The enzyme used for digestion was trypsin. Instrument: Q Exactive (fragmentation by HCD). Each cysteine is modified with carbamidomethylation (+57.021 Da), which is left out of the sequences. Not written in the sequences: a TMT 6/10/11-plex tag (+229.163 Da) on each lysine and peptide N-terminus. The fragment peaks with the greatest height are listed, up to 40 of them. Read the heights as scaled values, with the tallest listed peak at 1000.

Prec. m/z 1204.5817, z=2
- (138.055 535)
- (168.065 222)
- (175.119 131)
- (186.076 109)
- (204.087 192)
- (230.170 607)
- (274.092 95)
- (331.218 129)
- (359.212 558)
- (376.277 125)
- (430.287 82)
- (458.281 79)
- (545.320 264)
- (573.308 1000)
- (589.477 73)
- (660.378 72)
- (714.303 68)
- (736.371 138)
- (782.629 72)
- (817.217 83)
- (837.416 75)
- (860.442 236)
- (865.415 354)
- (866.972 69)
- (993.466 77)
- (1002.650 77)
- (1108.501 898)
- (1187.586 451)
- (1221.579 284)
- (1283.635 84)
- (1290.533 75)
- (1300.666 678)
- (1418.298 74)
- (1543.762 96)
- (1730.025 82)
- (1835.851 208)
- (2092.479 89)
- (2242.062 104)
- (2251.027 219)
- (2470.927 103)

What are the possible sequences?
EVDYEAGDIPTEWEAWIR
Est. probability: 0.99

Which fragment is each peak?
y1 at 175.119 | tag ion at 230.170 | a1 at 331.218 | b1 at 359.212 | a2 at 430.287 | b2 at 458.281 | y4 at 545.320 | b3 at 573.308 | b4 at 736.371 | a5 at 837.416 | y6 at 860.442 | b5 at 865.415 | b7 at 993.466 | b8 at 1108.501 | y9 at 1187.586 | b9 at 1221.579 | y10-NH3 at 1283.635 | y10 at 1300.666 | y13 at 1543.762 | y15 at 1835.851